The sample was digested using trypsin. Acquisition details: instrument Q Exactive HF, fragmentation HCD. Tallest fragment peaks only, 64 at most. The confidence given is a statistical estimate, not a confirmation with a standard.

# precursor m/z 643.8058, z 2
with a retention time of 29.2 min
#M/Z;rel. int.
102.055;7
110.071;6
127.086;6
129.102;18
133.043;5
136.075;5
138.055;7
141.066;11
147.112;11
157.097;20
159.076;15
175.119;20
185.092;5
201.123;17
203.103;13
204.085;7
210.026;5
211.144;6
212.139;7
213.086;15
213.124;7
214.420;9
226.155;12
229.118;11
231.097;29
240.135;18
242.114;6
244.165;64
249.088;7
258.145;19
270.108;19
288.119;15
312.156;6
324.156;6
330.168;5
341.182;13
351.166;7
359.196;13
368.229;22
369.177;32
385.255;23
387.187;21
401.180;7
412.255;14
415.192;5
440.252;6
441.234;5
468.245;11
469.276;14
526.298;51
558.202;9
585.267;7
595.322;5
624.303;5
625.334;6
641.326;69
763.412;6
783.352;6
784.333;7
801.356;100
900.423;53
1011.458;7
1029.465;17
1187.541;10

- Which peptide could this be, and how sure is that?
  #1 VGTEVC(+57.02)N(+0.98)GGPAPK	0.99

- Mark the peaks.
  147.112: y1; 244.165: y2; 412.255: y4; 469.276: y5; 526.298: y6; 641.326: y7; 801.356: y8; 401.180: y8++; 900.423: y9; 1029.465: y10; 1187.541: y12; 157.097: b2; 258.145: b3; 387.187: b4; 226.155: y2-H2O; 624.303: y7-NH3; 784.333: y8-NH3; 1011.458: y10-H2O; 585.267: y12-H2O++; 240.135: b3-H2O; 369.177: b4-H2O; 468.245: b5-H2O; 129.102: a2; 141.066: internal GT-H2O; 159.076: internal GT; 201.123: internal EV-CO; 203.103: internal TE-CO; 213.086: internal TE-H2O; 229.118: internal EV; 231.097: internal TE; 270.108: internal GTE-H2O; 288.119: internal GTE; 312.156: internal TEV-H2O; 330.168: internal TEV; 102.055: E immonium; 133.043: C(cam) immonium

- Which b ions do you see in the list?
  b2, b3 and b4.

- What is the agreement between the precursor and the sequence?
  The theoretical m/z is 643.8059, which gives an error of -0.2 ppm.